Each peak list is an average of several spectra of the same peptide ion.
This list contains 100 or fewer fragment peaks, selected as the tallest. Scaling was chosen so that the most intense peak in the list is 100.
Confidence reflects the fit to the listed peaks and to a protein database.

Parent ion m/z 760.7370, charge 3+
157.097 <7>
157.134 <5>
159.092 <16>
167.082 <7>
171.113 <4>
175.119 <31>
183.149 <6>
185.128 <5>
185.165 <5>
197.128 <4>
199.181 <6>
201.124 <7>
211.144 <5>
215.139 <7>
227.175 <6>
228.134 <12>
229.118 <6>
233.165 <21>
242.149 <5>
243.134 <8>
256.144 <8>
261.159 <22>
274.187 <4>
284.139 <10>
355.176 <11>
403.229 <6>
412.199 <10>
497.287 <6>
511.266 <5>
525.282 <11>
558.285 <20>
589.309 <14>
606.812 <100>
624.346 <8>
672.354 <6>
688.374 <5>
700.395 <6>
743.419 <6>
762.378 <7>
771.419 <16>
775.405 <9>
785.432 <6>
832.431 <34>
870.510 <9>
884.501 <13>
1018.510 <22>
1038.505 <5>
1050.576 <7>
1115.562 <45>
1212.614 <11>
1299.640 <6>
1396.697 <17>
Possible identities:
  LFVGPWALPSPPWGSVWLDR: 99%
Molecular formula: C113H158N26O25 | Calculated mass: 2279.1891 Da | Share of listed intensity explained: 79% | Source protein: Tat proofreading chaperone DmsD (dmsD, P69853) | Residues: 75-94
Peaks accounted for: 157.097 (internal VG); 157.134 (internal AL-CO); 159.092 (Imm-W); 175.119 (y1); 183.149 (internal LP-CO); 185.128 (internal AL); 201.124 (internal LD-CO); 211.144 (internal LP); 229.118 (internal LD); 233.165 (a2); 256.144 (internal PW-CO); 261.159 (b2); 284.139 (internal PW); 355.176 (internal PWA); 403.229 (y3); 412.199 (internal GPWA); 558.285 (y9++); 589.309 (y4); 606.812 (y10++); 688.374 (y5); 743.419 (a7); 771.419 (b7); 775.405 (y6); 832.431 (y7); 884.501 (b8); 1018.510 (y8); 1050.576 (b10-H2O); 1115.562 (y9); 1212.614 (y10); 1299.640 (y11); 1396.697 (y12)

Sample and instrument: The sample was obtained from Escherichia coli. Fragmentation mode: HCD.